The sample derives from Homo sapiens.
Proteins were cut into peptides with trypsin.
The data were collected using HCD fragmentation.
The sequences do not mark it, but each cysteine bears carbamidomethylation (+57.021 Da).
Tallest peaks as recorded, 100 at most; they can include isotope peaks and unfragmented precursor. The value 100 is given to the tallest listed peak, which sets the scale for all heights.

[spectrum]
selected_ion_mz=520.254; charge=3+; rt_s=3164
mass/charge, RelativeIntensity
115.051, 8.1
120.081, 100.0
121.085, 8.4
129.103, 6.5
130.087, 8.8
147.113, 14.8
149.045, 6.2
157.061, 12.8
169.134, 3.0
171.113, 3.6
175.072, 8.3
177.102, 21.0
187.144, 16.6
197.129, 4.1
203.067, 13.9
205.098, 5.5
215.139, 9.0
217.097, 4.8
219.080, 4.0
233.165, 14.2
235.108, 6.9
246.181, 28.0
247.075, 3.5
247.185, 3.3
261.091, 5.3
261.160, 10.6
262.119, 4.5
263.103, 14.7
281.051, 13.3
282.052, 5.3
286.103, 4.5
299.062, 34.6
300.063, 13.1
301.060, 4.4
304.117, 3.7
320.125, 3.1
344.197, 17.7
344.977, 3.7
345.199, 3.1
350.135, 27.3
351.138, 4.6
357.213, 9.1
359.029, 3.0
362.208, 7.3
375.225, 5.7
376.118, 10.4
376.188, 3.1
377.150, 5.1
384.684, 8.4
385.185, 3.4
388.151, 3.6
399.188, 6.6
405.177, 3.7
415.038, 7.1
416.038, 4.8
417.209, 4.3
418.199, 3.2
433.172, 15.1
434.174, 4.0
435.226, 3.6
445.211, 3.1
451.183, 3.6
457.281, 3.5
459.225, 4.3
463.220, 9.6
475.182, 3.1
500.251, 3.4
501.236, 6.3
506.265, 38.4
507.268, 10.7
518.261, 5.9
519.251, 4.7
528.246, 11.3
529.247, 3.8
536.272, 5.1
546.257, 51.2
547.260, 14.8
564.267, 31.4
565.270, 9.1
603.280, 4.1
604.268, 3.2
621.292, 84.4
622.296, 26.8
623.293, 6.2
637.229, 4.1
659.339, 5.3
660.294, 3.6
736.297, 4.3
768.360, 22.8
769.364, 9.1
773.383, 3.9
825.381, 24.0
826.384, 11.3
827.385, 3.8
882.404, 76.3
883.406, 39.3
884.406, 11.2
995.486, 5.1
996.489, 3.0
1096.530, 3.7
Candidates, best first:
  SDFLTIGGFDMEVK (firm, 99%)
PTMs: none | Elemental formula: C70H107N15O23S | Monoisotopic mass: 1557.7385 Da | Matched intensity: 80% | Cleavages seen: 12 of 13 | Protein: Chondroitin sulfate N-acetylgalactosaminyltransferase 2 (CSGALNACT2, Q8N6G5) | Species: Homo sapiens | Neutral mass: 1557.740 Da
Peak identities:
- 115.051: GG internal
- 120.081: imm(F)
- 121.085: imm(F) isotope
- 129.103: y1-H2O
- 130.087: y1-NH3
- 147.113: y1
- 171.113: IG internal
- 175.072: a2
- 177.102: GF-CO internal
- 187.144: LT-CO internal
- 197.129: LT-H2O internal
- 203.067: b2
- 205.098: GF internal
- 215.139: LT internal
- 219.080: DM-CO internal
- 233.165: FL-CO internal
- 235.108: DF-CO internal
- 246.181: y2
- 247.075: DM internal
- 247.185: y2 isotope
- 261.091: ME internal
- 261.160: FL internal
- 262.119: GGF internal
- 263.103: DF internal
- 320.125: GFD internal
- 344.197: FLT-H2O internal
- 345.199: FLT-H2O internal isotope
- 350.135: b3
- 351.138: b3 isotope
- 357.213: y3-H2O
- 362.208: FLT internal
- 375.225: y3
- 376.118: DME internal
- 376.188: DFL internal
- 384.684: y6(2+)
- 385.185: y6(2+) isotope
- 435.226: a4
- 445.211: b4-H2O
- 463.220: b4
- 506.265: y4
- 507.268: y4 isotope
- 536.272: a5
- 546.257: b5-H2O
- 547.260: b5-H2O isotope
- 564.267: b5
- 565.270: b5 isotope
- 603.280: y5-H2O
- 604.268: y5-NH3
- 621.292: y5
- 622.296: y5 isotope
- 623.293: y5 2nd isotope
- 659.339: b6-H2O
- 768.360: y6
- 769.364: y6 isotope
- 773.383: b8-H2O
- 825.381: y7
- 826.384: y7 isotope
- 827.385: y7 2nd isotope
- 882.404: y8
- 883.406: y8 isotope
- 884.406: y8 2nd isotope
- 995.486: y9
- 996.489: y9 isotope
- 1096.530: y10